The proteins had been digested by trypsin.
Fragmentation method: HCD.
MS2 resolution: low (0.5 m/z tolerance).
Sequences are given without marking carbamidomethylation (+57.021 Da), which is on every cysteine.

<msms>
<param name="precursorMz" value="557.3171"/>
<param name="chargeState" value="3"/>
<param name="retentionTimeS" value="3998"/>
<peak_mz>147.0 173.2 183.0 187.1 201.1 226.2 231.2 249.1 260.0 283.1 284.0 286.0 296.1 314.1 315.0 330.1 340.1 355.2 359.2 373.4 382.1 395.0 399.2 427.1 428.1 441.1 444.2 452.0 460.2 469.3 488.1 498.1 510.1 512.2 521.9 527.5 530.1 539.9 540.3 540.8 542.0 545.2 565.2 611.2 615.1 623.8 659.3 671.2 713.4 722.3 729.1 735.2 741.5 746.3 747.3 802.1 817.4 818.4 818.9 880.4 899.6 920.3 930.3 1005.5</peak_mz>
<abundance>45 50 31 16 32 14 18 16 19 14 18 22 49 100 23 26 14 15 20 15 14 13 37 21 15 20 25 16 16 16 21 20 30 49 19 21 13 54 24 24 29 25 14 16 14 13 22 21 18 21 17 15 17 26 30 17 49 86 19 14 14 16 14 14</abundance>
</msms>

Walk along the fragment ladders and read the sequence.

For the precursor at m/z 557.3171 in charge state 3+, the neutral mass is 1668.929 Da.

y fragments, read from the C-terminus, starting with one water and one proton (19.018):
y1 147.0: +128.0 = K/Q
y2 260.0: +113.0 = L/I
y3 359.2: +99.2 = V
y4 488.1: +128.9 = E
y5 545.2: +57.1 = G
y6 659.3: +114.1 = N
y7 746.3: +87.0 = S
y8 817.4: +71.1 = A
y9 930.3: +112.9 = L/I
Step from the last y ion to MH+: 739.6 = a stretch of undetermined residues

b-ion ladder, read starting at the N-terminus, from a single proton (1.007):
b2 201.1: +200.1 = a gap that fits A + E, or L/I + S, or T + V (order open)
b3 314.1: +113.0 = L/I
b5 512.2: +198.1 = a gap that fits P + T, or V + V (order open)

b 512.2 plus y 930.3 differs from the neutral mass plus two protons by 228.4 = a gap that fits D + L/I, or E + V, or M + P, or N + N (order open)

From these steps alone: [gap 200.1]L[gap 198.1][gap 228.4]LASNGEVL(K/Q). Mass does not tell L from I, so L stands for either.

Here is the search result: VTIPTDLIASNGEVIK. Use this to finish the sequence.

200.1 = VT (calculated 200.116)
198.1 = PT (calculated 198.100)
228.4 = DL (calculated 228.111)
Whole peptide: calculated 1668.930 Da, measured 1668.929.

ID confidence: 0.99
Peaks accounted for:
y1	147.0
y2	260.0
y3	359.2
y4	488.1
y5	545.2
y6	659.3
y6(2+)	330.1
y7	746.3
y8	817.4
y9	930.3
b2	201.1
b3	314.1
b5	512.2
b8(2+)	427.1
b2-H2O	183.0
b3-H2O	296.1
b7-H2O	722.3
a2	173.2